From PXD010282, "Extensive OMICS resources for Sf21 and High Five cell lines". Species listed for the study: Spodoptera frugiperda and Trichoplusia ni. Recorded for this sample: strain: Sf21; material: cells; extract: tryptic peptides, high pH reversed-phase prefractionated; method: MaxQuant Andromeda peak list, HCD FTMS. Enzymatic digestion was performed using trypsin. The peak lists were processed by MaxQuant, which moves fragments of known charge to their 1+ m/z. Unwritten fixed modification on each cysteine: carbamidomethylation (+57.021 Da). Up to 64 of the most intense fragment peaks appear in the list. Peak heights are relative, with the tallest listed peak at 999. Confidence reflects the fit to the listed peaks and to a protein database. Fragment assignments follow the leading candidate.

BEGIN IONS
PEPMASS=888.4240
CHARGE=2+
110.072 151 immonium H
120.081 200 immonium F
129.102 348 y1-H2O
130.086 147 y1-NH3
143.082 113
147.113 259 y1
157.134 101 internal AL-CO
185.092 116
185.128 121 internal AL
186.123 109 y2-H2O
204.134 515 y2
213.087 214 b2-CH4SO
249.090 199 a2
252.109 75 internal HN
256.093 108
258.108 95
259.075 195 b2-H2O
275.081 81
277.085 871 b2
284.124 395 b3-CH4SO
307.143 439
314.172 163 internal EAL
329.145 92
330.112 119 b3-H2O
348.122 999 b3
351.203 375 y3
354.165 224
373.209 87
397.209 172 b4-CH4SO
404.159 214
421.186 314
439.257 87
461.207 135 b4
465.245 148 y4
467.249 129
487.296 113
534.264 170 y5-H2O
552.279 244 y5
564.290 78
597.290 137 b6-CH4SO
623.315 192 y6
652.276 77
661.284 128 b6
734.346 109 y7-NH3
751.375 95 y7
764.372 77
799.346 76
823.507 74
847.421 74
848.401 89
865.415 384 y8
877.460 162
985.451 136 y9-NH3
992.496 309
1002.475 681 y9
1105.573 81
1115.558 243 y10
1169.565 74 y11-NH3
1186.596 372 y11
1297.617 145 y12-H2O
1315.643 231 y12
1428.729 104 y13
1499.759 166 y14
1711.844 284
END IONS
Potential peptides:
1) M(ox)EALEALHNQASNFGK (prob. 0.99)
Mods: oxidation on M1 | Calculated monoisotopic mass: 1774.8308 Da | Bond coverage: 14 of 15 | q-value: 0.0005